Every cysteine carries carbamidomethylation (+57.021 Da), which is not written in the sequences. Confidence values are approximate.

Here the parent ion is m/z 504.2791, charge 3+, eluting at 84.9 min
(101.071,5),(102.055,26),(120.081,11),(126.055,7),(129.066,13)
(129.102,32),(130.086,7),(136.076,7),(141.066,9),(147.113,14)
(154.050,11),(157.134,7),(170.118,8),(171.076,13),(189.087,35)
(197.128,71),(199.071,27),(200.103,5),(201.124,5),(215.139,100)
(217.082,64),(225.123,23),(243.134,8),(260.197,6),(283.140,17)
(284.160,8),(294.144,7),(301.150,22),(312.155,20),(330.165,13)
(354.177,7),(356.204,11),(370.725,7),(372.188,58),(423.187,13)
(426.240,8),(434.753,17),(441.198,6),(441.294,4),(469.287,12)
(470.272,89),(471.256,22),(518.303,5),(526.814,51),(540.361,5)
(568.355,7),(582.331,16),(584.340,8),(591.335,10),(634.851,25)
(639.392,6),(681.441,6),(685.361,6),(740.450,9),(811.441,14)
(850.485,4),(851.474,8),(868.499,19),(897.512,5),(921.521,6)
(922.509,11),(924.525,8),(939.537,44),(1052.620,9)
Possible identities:
1. ELSEIAQRIVAN[Ammonia-loss]GK - 0.75
Neutral mass: 1509.815 Da
Fragment assignments: 215.139 (a2), 470.272 (y9^2+), 217.082 (int SE), 372.188 (y4), 526.814 (y10^2+), 939.537 (y9), 189.087 (int SE-CO), 129.102 (y1-H2O), 199.071 (int SE-H2O), 102.055 (a1), 634.851 (y12^2+), 225.123 (b2-H2O), 301.150 (y3), 471.256 (y5), 312.155 (b3-H2O), 868.499 (y8), 283.140 (y3-H2O), 434.753 (y8^2+), 582.331 (y11-H2O^2+), 147.113 (y1), 330.165 (b3), 469.287 (int IAQR), 356.204 (int AQR), 922.509 (y9-NH3), 591.335 (y11^2+), 1052.620 (y10), 426.240 (y8-NH3^2+), 584.340 (y6), 243.134 (b2), 284.160 (y6-NH3^2+), 851.474 (y8-NH3), 130.086 (y1-NH3), 354.177 (y4-H2O), 370.725 (y7^2+), 441.198 (b4-H2O), 200.103 (int AQ), 201.124 (int LS), 101.071 (imm Q), 518.303 (y10-NH3^2+)

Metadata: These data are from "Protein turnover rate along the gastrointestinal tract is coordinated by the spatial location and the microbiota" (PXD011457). Derived from Mus musculus. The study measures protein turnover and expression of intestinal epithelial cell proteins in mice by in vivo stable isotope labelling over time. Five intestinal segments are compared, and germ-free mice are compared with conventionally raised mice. The digest was prepared with trypsin. Tandem mass spectra were obtained by HCD.